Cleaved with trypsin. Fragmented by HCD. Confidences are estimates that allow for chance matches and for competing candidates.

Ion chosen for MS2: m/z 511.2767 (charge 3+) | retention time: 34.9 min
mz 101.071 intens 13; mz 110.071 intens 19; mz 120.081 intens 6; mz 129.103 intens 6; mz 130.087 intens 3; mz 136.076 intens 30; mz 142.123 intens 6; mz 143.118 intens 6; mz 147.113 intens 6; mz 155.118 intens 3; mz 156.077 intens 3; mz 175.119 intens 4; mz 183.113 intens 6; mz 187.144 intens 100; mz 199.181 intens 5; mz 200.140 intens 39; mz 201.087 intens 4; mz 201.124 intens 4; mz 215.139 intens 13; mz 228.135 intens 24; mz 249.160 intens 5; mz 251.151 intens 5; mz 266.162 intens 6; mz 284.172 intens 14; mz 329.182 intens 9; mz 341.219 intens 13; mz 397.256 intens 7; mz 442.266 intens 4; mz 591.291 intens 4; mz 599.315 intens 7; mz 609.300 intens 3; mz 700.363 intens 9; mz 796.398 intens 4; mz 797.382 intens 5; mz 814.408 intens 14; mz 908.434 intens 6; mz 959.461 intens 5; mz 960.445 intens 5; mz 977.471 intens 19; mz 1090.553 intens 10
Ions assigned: y1 +K (147.113), y2 +H (284.172), y3 +L (397.256), y5 +SD (599.315), y6 +T (700.363), y7 +N (814.408), y8 +Y (977.471), y9 +L (1090.553), b2 +TI (215.139), b3 +N (329.182), b4 +L (442.266), y1-H2O (129.103), y1-NH3 (130.087), y2-H2O (266.162), y7-H2O (796.398), y7-NH3 (797.382), y8-H2O (959.461), y8-NH3 (960.445), a2 (187.144), int. IN-CO (200.140), int. IN (228.135), int. LH (251.151), int. INL (341.219), immonium H (110.071), immonium Y (136.076)
Best hit: TINLLYNTSDLHK
ID confidence: high, 99%
Theoretical neutral mass: 1530.8042 Da | Bond coverage: 10 of 12 | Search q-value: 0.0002 | Termini: one end was not made by the enzyme